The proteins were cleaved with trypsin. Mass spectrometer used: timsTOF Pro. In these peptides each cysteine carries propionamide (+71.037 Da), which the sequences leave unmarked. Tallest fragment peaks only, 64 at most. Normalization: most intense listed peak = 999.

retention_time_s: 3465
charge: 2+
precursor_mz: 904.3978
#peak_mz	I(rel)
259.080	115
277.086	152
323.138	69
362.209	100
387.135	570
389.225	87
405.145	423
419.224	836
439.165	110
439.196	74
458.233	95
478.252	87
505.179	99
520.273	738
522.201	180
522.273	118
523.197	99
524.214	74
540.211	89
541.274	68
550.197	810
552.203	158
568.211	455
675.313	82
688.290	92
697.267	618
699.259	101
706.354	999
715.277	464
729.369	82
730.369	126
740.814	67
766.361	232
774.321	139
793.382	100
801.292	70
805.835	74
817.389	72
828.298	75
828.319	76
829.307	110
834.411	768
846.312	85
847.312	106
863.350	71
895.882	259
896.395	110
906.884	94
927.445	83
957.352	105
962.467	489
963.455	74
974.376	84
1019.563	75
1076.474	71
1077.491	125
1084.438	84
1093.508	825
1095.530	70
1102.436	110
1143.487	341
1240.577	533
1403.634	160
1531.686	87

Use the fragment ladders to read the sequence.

The precursor at m/z 904.3978, charge 2+, has a neutral mass of 1806.781 Da.

y series, read from the C-terminus, beginning at water plus a proton (19.018):
y? 362.209: +343.191 = a stretch that the mass alone does not identify
y? 419.224: +57.015 = G
y? 520.273: +101.049 = T
y? 706.354: +186.081 = W
y? 834.411: +128.057 = Q
y? 962.467: +128.056 = Q
y? 1093.508: +131.041 = M
y? 1240.577: +147.069 = F
y? 1403.634: +163.057 = Y
y? 1531.686: +128.052 = Q
From the end of the y ladder to the whole peptide (MH+): 276.10 = a gap (could be E + F, in either order)

b series read N-terminus first; origin at a proton (1.007):
b2 277.086: +276.079 = a gap (could be E + M(+15.99), in either order)
b3 405.145: +128.059 = Q
b4 568.211: +163.066 = Y
b5 715.277: +147.066 = F
b6 846.312: +131.035 = M
b7 974.376: +128.064 = Q
b8 1102.436: +128.060 = Q

So far the sequence reads <gap 276.079>QYFMQQWTG<gap 343.191>, with masses in place of the unread parts.

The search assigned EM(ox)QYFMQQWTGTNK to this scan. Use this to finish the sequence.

Gap 276.079 -> EM(ox) (276.078)
Gap 343.191 -> TNK (343.186)
Peptide mass: 1806.771 Da (calculated).

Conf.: 0.99
Fragment ions: y3 (362.209), y4 (419.224), y5 (520.273), y6 (706.354), y7 (834.411), y8 (962.467), y9 (1093.508), y10 (1240.577), y11 (1403.634), y12 (1531.686), y12^2 (766.361), b2 (277.086), b3 (405.145), b4 (568.211), b5 (715.277), b6 (846.312), b7 (974.376), b8 (1102.436), y7-NH3 (817.389), y9-NH3 (1076.474), b2-H2O (259.080), b3-H2O (387.135), b4-H2O (550.197), b5-H2O (697.267), b6-H2O (828.298), b7-NH3 (957.352), b8-H2O (1084.438), a4 (540.211), prec-NH3^2 (895.882), int. M(ox)QY (439.165), int. QYF (439.196)